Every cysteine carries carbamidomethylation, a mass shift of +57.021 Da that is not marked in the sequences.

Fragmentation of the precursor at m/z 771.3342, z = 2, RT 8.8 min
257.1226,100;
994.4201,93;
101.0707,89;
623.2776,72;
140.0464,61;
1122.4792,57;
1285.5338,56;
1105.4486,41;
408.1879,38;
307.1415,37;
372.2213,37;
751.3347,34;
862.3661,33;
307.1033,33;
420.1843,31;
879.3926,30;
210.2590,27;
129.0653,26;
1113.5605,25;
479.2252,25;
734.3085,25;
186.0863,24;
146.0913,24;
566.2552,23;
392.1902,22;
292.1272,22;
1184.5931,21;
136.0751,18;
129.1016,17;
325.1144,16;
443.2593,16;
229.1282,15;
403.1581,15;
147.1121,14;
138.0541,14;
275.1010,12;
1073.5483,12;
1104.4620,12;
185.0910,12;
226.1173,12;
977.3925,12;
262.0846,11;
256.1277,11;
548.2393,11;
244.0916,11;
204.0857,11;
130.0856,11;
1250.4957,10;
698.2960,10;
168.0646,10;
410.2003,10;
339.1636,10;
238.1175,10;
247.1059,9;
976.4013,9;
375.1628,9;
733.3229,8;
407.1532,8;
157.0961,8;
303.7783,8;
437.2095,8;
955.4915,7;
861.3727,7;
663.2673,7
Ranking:
1. AGQYQDQQGSATCK 0.99
Modifications: only the fixed ones
Share of listed intensity explained: 70%
Bond coverage: 12 of 13
Source protein: Sushi, von Willebrand factor type A, EGF and pentraxin domain-containing protein 1-like (LOC116304347, A0A6P8IUS3)
Precursor neutral mass: 1540.654 Da
Termini: one end was not made by the enzyme
Residues whose order the peaks leave open: A1-G2
Interpreted peaks:
101.0707,a2
129.0653,b2
129.1016,y1-18
130.0856,y1-17
136.0751,immonium Y
147.1121,y1
186.0863,internal-GQ
229.1282,a3
244.0916,internal-QD
257.1226,b3
262.0846,internal-TC
292.1272,internal-QY
307.1415,y2
392.1902,a4
403.1581,b4-17
407.1532,internal-YQD
408.1879,y3
420.1843,b4
479.2252,y4
548.2393,b5
566.2552,y5
623.2776,y6
663.2673,b6
698.2960,y12-18^2
733.3229,y7-18
734.3085,y7-17
751.3347,y7
862.3661,y8-17
879.3926,y8
976.4013,b9
977.3925,y9-17
994.4201,y9
1104.4620,y10-18
1105.4486,y10-17
1122.4792,y10
1285.5338,y11

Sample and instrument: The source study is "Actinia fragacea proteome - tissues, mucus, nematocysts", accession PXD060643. Derived from Actinia fragacea. The sample: extract: SDT buffer protein extract, trypsin digest. For digestion, trypsin was used. The measurements used Q Exactive HF as the mass spectrometer and HCD for fragmentation.